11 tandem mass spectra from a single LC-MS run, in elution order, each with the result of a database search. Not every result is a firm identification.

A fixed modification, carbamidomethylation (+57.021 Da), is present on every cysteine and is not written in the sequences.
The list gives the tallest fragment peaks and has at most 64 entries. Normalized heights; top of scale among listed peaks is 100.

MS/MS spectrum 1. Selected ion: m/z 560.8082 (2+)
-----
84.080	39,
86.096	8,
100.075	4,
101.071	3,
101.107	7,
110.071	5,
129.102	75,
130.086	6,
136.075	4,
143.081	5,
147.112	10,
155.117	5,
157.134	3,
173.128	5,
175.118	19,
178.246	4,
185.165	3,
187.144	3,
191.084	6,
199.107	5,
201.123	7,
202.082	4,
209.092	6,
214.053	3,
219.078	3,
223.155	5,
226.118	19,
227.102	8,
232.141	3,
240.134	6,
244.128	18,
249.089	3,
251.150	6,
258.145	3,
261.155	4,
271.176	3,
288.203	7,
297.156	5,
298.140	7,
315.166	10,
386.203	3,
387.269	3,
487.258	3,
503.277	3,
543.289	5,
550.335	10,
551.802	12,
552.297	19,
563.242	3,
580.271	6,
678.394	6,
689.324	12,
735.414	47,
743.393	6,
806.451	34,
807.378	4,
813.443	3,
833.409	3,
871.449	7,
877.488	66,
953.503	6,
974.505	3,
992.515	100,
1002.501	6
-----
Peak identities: y1 (175.118), y2 (288.203), y3 (387.269), y4 (550.335), y5 (678.394), y6 (735.414), y7 (806.451), y8 (877.488), y9 (992.515), b2 (244.128), b3 (315.166), b4 (386.203), b8 (833.409), y2-NH3 (271.176), y9-H2O (974.505), b2-H2O (226.118), b2-NH3 (227.102), b3-H2O (297.156), b3-NH3 (298.140), a1 (101.107), parent-H2O^2+ (551.802), parent-NH3^2+ (552.297), int(AA) (143.081), immonium K-NH3 (84.080), immonium L/I (86.096), immonium Q (101.071), immonium Y (136.075)
Proposed sequence: KDAAGQYVLR
Estimated probability: 99%
Formula: C49H81N15O15
Monoisotopic mass: 1119.6037 Da
Bond coverage: 9 of 9
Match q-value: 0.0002
Neutral mass: 1119.602 Da

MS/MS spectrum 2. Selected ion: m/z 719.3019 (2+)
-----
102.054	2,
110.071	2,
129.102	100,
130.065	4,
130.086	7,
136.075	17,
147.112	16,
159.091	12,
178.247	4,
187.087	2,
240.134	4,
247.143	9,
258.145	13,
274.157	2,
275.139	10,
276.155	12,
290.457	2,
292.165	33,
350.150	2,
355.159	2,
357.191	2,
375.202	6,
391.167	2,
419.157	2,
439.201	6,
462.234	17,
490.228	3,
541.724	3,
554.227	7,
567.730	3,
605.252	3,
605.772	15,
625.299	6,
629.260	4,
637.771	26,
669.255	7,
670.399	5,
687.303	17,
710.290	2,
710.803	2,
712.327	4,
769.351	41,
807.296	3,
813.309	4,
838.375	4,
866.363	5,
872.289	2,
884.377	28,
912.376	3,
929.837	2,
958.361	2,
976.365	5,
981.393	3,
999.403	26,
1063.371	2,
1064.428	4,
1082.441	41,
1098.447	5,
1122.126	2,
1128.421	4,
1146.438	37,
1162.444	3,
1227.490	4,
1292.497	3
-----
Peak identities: y1 (147.112), y2 (276.155), y3 (462.234), y4 (625.299), y5 (712.327), y6 (769.351), y7 (884.377), y8 (999.403), y9 (1146.438), y10^2+ (637.771), b2 (292.165), b3 (439.201), b4 (554.227), b5 (669.255), b7 (813.309), b8 (976.365), b9 (1162.444), y1-H2O (129.102), y1-NH3 (130.086), y2-H2O (258.145), y7-H2O (866.363), y8-H2O (981.393), y9-CH4SO (1082.441), y9-H2O (1128.421), y10-CH4SO^2+ (605.772), y10-NH3^2+ (629.260), b2-H2O (274.157), b2-NH3 (275.139), b3-CH4SO (375.202), b4-CH4SO (490.228), b5-CH4SO (605.252), b8-CH4SO (912.376), b8-H2O (958.361), b9-CH4SO (1098.447), b10-CH4SO (1227.490), parent-CH4SO^2+ (687.303), parent-H2O^2+ (710.290), int(YW) (350.150), int(KM(ox)D) (391.167), immonium E (102.054), immonium Y (136.075), immonium W (159.091)
Proposed sequence: YKM(ox)DN(deam)GSYWEK
Estimated probability: 99%
Formula: C64H88N14O22S
Monoisotopic mass: 1436.5918 Da
Bond coverage: 10 of 10
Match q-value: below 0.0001
Neutral mass: 1436.589 Da

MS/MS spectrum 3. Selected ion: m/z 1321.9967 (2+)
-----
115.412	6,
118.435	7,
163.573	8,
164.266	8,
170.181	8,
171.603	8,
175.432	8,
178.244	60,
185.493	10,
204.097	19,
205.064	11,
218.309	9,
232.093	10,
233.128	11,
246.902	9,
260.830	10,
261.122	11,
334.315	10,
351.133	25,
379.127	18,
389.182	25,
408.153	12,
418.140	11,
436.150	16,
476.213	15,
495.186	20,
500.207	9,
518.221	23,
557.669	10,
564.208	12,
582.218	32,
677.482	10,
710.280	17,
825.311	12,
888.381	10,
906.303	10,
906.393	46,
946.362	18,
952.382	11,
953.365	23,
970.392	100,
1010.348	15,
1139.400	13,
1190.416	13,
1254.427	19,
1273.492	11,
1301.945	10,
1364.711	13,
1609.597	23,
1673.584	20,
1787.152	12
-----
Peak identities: y2 (204.097), y3 (351.133), y4 (408.153), y5 (495.186), y6 (582.218), y7 (710.280), y9 (970.392), b8 (1010.348), b9 (1139.400), b10 (1254.427), b14 (1673.584), y6-CH4SO (518.221), y6-H2O (564.208), y9-CH4SO (906.393), y9-H2O (952.382), y9-NH3 (953.365), int(SSG) (232.093), int(SSGM(ox)) (379.127), int(QPY) (389.182), int(SQPY) (476.213)
Proposed sequence: KDNNM(diox)EMDEDFGSQPYQSSGM(ox)GQ
Estimated probability: 20%
Close rivals: KDNNMEM(diox)DEDFGSQPYQSSGM(ox)GQ 15%
Neutral mass: 2641.979 Da

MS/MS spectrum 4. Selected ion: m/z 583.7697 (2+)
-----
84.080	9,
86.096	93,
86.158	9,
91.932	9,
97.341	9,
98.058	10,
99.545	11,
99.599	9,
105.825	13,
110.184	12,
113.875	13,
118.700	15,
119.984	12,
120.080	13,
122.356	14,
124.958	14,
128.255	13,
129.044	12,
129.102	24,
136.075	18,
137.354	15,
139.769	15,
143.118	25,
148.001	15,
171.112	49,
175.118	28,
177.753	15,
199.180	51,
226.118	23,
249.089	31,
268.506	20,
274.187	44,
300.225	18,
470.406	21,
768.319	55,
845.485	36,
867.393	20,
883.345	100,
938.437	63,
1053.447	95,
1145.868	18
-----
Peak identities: y1 (175.118), y2 (274.187), y6 (768.319), y7 (883.345), y9 (1053.447), b2 (171.112), a2 (143.118), immonium L/I (86.096)
Proposed sequence: LGLDTDM(diox)DVR
Estimated probability: 85%
Formula: C46H79N13O20S
Monoisotopic mass: 1165.5285 Da
Bond coverage: 6 of 9
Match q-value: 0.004
Neutral mass: 1165.525 Da

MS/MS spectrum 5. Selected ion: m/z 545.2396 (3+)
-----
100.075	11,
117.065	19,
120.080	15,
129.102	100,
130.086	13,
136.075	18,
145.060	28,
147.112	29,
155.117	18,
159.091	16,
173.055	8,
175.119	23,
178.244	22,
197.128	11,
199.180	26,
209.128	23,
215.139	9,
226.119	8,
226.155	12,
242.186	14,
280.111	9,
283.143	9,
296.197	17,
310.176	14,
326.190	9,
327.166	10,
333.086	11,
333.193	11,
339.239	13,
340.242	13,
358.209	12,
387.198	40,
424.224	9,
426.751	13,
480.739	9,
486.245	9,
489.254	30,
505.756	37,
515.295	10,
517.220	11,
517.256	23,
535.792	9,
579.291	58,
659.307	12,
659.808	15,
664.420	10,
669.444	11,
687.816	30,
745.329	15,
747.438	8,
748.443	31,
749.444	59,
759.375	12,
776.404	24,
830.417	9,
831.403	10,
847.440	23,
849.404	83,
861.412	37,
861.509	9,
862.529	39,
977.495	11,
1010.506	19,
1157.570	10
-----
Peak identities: y1 (175.119), y3 (387.198), y4 (515.295), y6 (776.404), y7 (847.440), y7^2+ (424.224), y8 (1010.506), y8^2+ (505.756), y9 (1157.570), y9^2+ (579.291), y10^2+ (659.307), y11^2+ (687.816), y12^2+ (745.329), b2 (145.060), y6-NH3 (759.375), y7-NH3 (830.417), a2 (117.065), int(N(deam)GC) (333.086), immonium F (120.080), immonium Y (136.075), y10^2+ isotope (659.808)
Proposed sequence: SGN(deam)GCFYANFKPDR
Estimated probability: 90%
Formula: C71H100N20O23S
Monoisotopic mass: 1632.6991 Da
Bond coverage: 10 of 13
Neutral mass: 1632.697 Da

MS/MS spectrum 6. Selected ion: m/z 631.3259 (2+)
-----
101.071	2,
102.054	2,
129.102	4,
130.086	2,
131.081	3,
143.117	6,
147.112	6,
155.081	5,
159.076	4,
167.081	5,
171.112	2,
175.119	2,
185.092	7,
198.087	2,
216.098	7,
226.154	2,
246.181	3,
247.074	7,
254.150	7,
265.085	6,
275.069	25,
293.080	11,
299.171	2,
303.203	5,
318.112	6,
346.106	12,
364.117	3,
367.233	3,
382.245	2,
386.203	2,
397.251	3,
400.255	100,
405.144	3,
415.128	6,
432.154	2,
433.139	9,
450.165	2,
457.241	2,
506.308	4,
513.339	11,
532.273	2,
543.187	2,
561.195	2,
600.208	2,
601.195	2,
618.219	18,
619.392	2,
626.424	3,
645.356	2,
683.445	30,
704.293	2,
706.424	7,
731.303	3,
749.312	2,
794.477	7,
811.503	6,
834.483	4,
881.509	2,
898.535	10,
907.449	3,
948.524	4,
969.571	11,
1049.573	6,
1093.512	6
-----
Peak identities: y1 (147.112), y2 (246.181), y3 (303.203), y4 (400.255), y5 (513.339), y6 (626.424), y7 (683.445), y8 (811.503), y9 (898.535), y10 (969.571), b2 (293.080), b3 (364.117), b7 (749.312), y1-H2O (129.102), y1-NH3 (130.086), y4-H2O (382.245), y8-NH3 (794.477), y9-NH3 (881.509), b2-H2O (275.069), b3-H2O (346.106), b4-H2O (433.139), b5-H2O (561.195), b6-H2O (618.219), b7-H2O (731.303), a1 (102.054), a2 (265.085), int(AS-CO) (131.081), int(GL-CO) (143.117), int(PG) (155.081), int(AS) (159.076), int(GL) (171.112), int(SQ-H2O) (198.087), int(SQ) (216.098), int(PGV) (254.150), int(QGL) (299.171), int(IPGV) (367.233), int(SQGL) (386.203), int(M(diox)ASQ) (450.165), immonium Q (101.071)
Proposed sequence: EM(diox)ASQGLIPGVK
Estimated probability: 90%
Formula: C53H92N14O19S
Monoisotopic mass: 1260.6384 Da
Bond coverage: 10 of 11
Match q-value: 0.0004
Neutral mass: 1260.637 Da

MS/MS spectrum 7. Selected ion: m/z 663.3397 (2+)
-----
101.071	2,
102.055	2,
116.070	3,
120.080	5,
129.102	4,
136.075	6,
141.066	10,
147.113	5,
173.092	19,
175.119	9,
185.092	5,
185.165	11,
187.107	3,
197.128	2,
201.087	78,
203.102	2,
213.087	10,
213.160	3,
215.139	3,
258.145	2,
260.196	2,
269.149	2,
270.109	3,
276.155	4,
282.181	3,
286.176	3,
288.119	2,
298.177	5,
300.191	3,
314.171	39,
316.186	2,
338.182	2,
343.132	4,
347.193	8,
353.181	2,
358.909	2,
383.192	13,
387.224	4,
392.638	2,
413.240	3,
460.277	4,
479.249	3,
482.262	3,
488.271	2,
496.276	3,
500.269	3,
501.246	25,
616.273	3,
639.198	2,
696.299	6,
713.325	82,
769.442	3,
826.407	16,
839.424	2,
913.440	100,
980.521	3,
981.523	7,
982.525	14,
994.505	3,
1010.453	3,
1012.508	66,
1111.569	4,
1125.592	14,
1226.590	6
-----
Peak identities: y1 (175.119), y2 (338.182), y3 (501.246), y4 (616.273), y5 (713.325), y6 (826.407), y7 (913.440), y8 (1012.508), y9 (1125.592), b2 (201.087), b3 (314.171), b4 (413.240), b5 (500.269), y5-NH3 (696.299), y8-H2O (994.505), b5-H2O (482.262), a2 (173.092), a3 (286.176), int(PD-CO) (185.092), int(IV-CO) (185.165), int(VS) (187.107), int(PD) (213.087), int(IV) (213.160), int(IVS-H2O) (282.181), int(SLP) (298.177), int(IVS) (300.191), immonium Y (136.075)
Proposed sequence: GE(me)IVSLPDYYR
Estimated probability: 90%
Formula: C61H92N14O19
Monoisotopic mass: 1324.6663 Da
Bond coverage: 9 of 10
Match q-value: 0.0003
Neutral mass: 1324.665 Da

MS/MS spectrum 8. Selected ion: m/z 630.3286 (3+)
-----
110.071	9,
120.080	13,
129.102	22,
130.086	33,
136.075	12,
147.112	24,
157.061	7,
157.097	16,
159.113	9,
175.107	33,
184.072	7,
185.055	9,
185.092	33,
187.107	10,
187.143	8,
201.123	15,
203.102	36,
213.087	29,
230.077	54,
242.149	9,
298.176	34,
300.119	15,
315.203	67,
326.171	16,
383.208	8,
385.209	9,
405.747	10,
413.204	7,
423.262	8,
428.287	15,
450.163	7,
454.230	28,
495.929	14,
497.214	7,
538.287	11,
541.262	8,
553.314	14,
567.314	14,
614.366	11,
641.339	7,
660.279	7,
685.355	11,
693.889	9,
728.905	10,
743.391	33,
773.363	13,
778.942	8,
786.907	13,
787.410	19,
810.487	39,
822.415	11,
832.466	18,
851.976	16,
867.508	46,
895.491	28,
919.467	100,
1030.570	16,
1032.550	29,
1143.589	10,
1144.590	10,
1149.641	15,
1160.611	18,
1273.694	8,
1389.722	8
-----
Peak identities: y1 (147.112), y3 (423.262), y4 (538.287), y5 (685.355), y6 (822.415), y7 (919.467), y8 (1032.550), y9 (1160.611), y10 (1273.694), y12^2+ (743.391), y13^2+ (786.907), b2 (203.102), y1-H2O (129.102), y1-NH3 (130.086), y9-NH3 (1143.589), b2-H2O (185.092), b3-H2O (298.176), b4-H2O (385.209), a2 (175.107), int(LS) (201.123), int(PD) (213.087), int(IQ) (242.149), int(SPD) (300.119), int(PDI) (326.171), int(LSPD) (413.204), int(PDIQ) (454.230), int(PHFD) (497.214), int(PDIQL) (567.314), int(PHFDY) (660.279), int(PHFDYI) (773.363), immonium H (110.071), immonium F (120.080), immonium Y (136.075), y13^2+ isotope (787.410), y9-NH3 isotope (1144.590)
Proposed sequence: TTLSPDIQLPHFDYIK as its M+1 isotope
Estimated probability: 90%
Formula: C88H134N20O26
Monoisotopic mass: 1886.9778 Da
Bond coverage: 12 of 15
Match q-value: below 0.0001
Neutral mass: 1887.964 Da (M+1 peak)

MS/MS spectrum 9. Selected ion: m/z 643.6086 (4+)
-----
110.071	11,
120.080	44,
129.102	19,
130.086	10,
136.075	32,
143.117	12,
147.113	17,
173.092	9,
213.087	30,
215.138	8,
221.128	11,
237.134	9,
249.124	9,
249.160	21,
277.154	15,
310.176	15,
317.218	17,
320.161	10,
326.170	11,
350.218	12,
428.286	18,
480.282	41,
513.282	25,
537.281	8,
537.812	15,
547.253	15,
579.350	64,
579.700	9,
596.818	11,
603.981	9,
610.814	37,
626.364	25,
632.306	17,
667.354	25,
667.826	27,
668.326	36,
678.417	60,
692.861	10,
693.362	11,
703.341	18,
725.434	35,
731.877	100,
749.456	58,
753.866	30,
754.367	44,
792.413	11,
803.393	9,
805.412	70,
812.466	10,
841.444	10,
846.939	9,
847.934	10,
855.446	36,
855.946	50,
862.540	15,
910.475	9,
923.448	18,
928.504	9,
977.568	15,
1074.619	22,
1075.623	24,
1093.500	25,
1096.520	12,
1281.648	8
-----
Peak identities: y1 (147.113), y3 (317.218), y4 (480.282), y5 (579.350), y6 (678.417), y7 (749.456), y8 (862.540), y9 (977.568), y10 (1074.619), y10^2+ (537.812), b2 (277.154), b4 (513.282), b5 (626.364), b6 (725.434), b7 (812.466), b12^2+ (692.861), b15^2+ (855.446), y1-H2O (129.102), y1-NH3 (130.086), b15-NH3^2+ (846.939), a2 (249.160), int(VYG) (320.161), int(LPD) (326.170), int(IVH) (350.218), immonium H (110.071), immonium Y (136.075), b12^2+ isotope (693.362), b15^2+ isotope (855.946), y10 isotope (1075.623)
Proposed sequence: YIVHLVSNNKN(deam)TLPDLAVVYGLK
Estimated probability: 30%
Close rivals: YIVHLVSNN(deam)KNTLPDLAVVYGLK 30%; YIVHLVSN(deam)NKNTLPDLAVVYGLK 25%
Neutral mass: 2570.405 Da

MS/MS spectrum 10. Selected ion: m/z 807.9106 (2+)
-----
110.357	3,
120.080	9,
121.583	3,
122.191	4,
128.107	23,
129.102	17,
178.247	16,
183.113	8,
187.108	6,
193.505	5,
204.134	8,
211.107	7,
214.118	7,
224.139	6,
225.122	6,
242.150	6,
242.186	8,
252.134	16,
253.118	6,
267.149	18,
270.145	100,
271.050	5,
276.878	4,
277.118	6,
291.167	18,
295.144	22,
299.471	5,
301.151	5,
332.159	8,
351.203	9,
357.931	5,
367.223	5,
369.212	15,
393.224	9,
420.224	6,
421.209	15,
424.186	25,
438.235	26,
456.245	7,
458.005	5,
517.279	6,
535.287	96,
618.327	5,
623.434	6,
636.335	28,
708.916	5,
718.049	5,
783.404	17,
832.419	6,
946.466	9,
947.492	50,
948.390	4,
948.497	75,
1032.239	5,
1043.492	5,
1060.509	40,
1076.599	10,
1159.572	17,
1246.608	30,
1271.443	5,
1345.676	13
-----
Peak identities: y2 (204.134), y3 (291.167), y4 (438.235), y5 (535.287), y6 (636.335), y7 (783.404), y8 (946.466), y9 (1060.509), y10 (1159.572), y11 (1246.608), y12 (1345.676), b2 (270.145), b3 (369.212), b4 (456.245), b7 (832.419), y1-H2O (129.102), y2-NH3 (187.108), y4-H2O (420.224), y4-NH3 (421.209), y5-H2O (517.279), y6-H2O (618.327), y9-NH3 (1043.492), b2-H2O (252.134), b2-NH3 (253.118), b3-H2O (351.203), a1 (128.107), a2 (242.150), int(NV) (214.118), int(NVS) (301.151), int(PFS) (332.159), immonium F (120.080)
Proposed sequence: (ac)-LNVSVNYFTPFSGK
Estimated probability: 65%
Neutral mass: 1613.807 Da

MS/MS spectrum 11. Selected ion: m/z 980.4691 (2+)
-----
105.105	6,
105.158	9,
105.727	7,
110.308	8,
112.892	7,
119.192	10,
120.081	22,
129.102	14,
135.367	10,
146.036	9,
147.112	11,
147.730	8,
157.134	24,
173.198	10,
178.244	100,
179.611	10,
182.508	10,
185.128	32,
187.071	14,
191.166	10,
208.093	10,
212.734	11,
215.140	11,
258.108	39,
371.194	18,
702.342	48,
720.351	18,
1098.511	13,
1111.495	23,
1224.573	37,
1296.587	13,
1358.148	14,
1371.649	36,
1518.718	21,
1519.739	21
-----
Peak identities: y1 (147.112), y5 (720.351), y8 (1111.495), y9 (1224.573), y10 (1371.649), y11 (1518.718), b2 (185.128), b4 (371.194), y1-H2O (129.102), y5-H2O (702.342), a2 (157.134), int(GE) (187.071), int(GEA) (258.108), immonium F (120.081)
Proposed sequence: ALGEAFFLEDFW(ox)ELEK
Estimated probability: 70%
Neutral mass: 1958.924 Da

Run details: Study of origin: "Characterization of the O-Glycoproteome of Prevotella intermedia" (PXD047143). The sample derives from Prevotella intermedia ATCC 25611 = DSM 20706. The enzyme used for digestion was trypsin. These spectra were measured on Orbitrap Fusion Lumos.